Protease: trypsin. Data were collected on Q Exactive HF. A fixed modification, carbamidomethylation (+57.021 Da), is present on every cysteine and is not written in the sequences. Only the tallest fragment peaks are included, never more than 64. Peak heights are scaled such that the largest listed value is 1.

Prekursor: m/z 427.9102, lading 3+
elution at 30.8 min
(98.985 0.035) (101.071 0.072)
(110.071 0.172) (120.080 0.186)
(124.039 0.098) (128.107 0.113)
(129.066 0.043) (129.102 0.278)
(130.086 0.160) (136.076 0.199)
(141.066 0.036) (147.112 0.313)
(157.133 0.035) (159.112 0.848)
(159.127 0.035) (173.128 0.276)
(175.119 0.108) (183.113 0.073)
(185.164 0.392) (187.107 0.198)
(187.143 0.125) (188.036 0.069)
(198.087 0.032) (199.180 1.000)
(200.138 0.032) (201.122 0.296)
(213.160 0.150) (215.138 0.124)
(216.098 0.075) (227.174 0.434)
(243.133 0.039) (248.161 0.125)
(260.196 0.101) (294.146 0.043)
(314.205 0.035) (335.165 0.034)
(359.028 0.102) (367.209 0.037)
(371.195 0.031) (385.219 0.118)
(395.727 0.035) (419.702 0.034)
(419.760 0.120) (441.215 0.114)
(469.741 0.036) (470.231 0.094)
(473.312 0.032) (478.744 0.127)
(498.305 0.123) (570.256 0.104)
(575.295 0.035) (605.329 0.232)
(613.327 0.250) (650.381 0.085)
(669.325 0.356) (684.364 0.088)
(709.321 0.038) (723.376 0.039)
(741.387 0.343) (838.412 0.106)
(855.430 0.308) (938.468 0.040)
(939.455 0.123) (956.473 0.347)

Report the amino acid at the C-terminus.
Lysine [K].

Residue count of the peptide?
Number of residues: 12.

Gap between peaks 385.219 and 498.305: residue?
The gap is 113.086, which matches leucine or isoleucine (L/I), residue mass 113.084.

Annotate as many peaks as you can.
{"y1": 147.112, "y2": 248.161, "y3": 385.219, "y4": 498.305, "y5": 613.327, "y6": 684.364, "y7": 741.387, "y7++": 371.195, "y8": 855.430, "y9": 956.473, "y9++": 478.744, "b2": 227.174, "y1-H2O": 129.102, "y1-NH3": 130.086, "y3-H2O": 367.209, "y7-H2O": 723.376, "y8-NH3": 838.412, "y8-NH3++": 419.702, "y9-H2O": 938.468, "y9-NH3": 939.455, "y9-H2O++": 469.741, "y9-NH3++": 470.231, "a2": 199.180, "int GA-CO": 101.071, "int GA": 129.066, "int VT-CO": 173.128, "int VT-H2O": 183.113, "int LV-CO": 185.164, "int TN-H2O": 198.087, "int VT": 201.122, "int LV": 213.160, "int TN": 216.098, "int LVT": 314.205, "imm H": 110.071}

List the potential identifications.
ILVTNGADLHTK, 99%
Likely interfering peptide: SVVEFM(ox)K [z=2] - b2 187.107, y2 294.146, y3 441.215, y4 570.256, y5 669.325, b6 709.321